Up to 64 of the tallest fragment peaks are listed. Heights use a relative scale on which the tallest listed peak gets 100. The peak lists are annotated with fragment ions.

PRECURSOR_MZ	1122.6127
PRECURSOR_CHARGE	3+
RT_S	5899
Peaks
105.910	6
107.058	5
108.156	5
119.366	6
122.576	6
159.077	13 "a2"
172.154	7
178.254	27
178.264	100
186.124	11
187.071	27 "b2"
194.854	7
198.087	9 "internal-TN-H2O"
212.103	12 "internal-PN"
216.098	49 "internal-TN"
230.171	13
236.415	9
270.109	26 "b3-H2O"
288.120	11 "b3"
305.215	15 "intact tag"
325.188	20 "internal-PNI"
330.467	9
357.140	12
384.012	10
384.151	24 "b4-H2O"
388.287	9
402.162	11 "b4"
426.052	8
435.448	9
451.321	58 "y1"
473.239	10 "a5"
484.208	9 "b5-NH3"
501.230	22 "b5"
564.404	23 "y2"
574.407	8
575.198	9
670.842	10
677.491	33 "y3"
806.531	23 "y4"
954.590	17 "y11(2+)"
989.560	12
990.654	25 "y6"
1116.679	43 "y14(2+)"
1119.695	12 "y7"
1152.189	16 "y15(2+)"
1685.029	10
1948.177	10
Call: DATNVGDEGGFAPNILENK[TMTpro]EALELLK[TMTpro] - 99%
Mods: a TMTpro tag on K19 and a TMTpro tag on K26
Chemical formula: C136[13C]14H243N33[15N]4O49
Precursor error: +4.5 ppm
Share of listed intensity explained: 62%
Cleavages seen: 13 of 25
Protein: Alpha-enolase (Eno1, P17182)
Order taken from the database: D1-A2, G6-F11, P13-I15, L16-K19, A21-L22

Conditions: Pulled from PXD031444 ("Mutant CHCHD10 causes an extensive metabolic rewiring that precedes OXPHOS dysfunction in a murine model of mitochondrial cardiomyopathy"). The sample analysed here came from Mus musculus. Conditions of this sample: material: heart. Proteolysis: trypsin. Recorded with HCD fragmentation (instrument: Orbitrap Fusion Lumos).